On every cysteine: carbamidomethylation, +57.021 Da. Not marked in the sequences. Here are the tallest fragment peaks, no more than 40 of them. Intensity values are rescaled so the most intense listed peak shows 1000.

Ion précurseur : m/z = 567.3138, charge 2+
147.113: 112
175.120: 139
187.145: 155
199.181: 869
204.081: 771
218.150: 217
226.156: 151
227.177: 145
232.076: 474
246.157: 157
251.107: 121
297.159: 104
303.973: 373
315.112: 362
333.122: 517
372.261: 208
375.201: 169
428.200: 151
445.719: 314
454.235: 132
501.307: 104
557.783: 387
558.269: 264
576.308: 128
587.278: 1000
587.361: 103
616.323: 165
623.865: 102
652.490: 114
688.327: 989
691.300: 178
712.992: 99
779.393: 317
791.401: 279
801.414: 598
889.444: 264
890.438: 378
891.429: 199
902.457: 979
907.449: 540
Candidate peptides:
#1 LIQYDEPKK: very strong
Molecular formula: C52H84N12O16
Theoretical neutral mass: 1132.6128 Da
Precursor mass error: +0.2 ppm
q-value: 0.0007
Source protein: Recoverin a (rcvrna, Q4V8S2)
Residues: 185-193
Taxon: Danio rerio
Precursor neutral mass: 1132.613 Da
Ion assignments:
y1 +K 147.11
y3 +PK 372.26
y4 +E 501.31
y5 +D 616.32
y6 +Y 779.39
y7 +Q 907.45
y7 2+ 454.24
b2 +LI 227.18
y7-H2O 889.44
y7-NH3 890.44
y7-NH3 2+ 445.72
a2 199.18
Probably co-isolated: CATITPDEAR, charge 2, m/z 567.27; its peaks: y1 175.12, b2 232.08, y2 246.16, b3 333.12, y3 375.20, y5 587.28, y6 688.33, y7 801.41, y8 902.46

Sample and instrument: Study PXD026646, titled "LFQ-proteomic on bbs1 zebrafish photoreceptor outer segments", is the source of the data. Species of origin: Danio rerio. Conditions of this sample: material: photoreceptor outer segments (retina); genotype: wild type sibling; time: adult, 5 months; extract: sucrose gradient enriched outer segments. Digestion: trypsin. These are HCD spectra acquired on Q Exactive HF.